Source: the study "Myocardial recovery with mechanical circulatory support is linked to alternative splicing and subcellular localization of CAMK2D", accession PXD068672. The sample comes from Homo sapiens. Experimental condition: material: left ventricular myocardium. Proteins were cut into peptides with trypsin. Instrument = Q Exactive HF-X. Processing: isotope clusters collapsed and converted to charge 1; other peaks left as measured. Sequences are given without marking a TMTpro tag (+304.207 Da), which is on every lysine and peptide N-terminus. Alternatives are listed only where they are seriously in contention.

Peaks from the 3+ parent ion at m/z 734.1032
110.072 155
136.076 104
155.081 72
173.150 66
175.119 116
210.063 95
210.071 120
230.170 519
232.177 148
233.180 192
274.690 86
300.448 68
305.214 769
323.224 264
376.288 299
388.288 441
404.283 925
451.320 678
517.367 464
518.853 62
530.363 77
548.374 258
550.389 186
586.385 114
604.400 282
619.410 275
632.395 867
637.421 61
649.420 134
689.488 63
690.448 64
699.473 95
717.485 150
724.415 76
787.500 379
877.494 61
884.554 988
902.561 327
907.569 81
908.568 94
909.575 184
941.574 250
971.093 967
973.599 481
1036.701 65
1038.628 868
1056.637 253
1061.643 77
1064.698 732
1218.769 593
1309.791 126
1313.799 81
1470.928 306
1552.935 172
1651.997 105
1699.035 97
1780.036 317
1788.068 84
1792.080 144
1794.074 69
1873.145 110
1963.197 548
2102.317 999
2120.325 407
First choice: VLDKPGPPAS[Phospho]VK
Chance of being right: 99%
Modifications: phosphorylation on S10
Formula: C79[13C]21H170N17[15N]6O28P
Monoisotopic mass: 2199.2850 Da
Precursor error: +1.3 ppm
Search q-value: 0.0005
Protein: Titin (TTN, Q8WZ42)
Organism: Homo sapiens
Observed mass: 2199.288 Da
Annotated peaks:
155.081	int PG
305.214	whole tag
376.288	a1
404.283	b1
451.320	y1
517.367	b2
530.363	int KP
550.389	y2
604.400	a3
619.410	y3-98
632.395	b3
690.448	y4-98
787.500	y5-98
884.554	y6-98
941.574	y7-98
1036.701	a4
1038.628	y8-98
1064.698	b4
1218.769	b6
1470.928	y9-98
1552.935	b10-98
1651.997	b11-98
1699.035	y11-98